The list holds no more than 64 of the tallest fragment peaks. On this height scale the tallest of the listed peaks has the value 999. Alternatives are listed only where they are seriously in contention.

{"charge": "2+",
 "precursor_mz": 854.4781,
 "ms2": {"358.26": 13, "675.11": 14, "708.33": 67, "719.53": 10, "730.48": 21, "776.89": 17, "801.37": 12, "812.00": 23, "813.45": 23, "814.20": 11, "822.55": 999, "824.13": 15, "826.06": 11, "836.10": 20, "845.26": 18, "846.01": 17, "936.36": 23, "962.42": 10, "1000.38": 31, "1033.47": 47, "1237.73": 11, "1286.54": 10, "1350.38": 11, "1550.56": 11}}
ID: unknown
Observed mass: 1706.942 Da

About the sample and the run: The biological source of the sample is Saccharomyces cerevisiae. Yeast proteome changes during the heat shock response were quantified with TMT 2-plex labelling to assess the precision of peptide-level quantitation using multinotch MS3. Each labelled mix combines two conditions, was fractionated by basic-pH reversed-phase chromatography, and was analysed as a series of fractions; three such experiments were run. Sample conditions: run type: fraction series; method: TMT 2-plex, multinotch SPS-MS3, Orbitrap Fusion; fraction: fraction 3. Fragment tolerance: 0.5 m/z.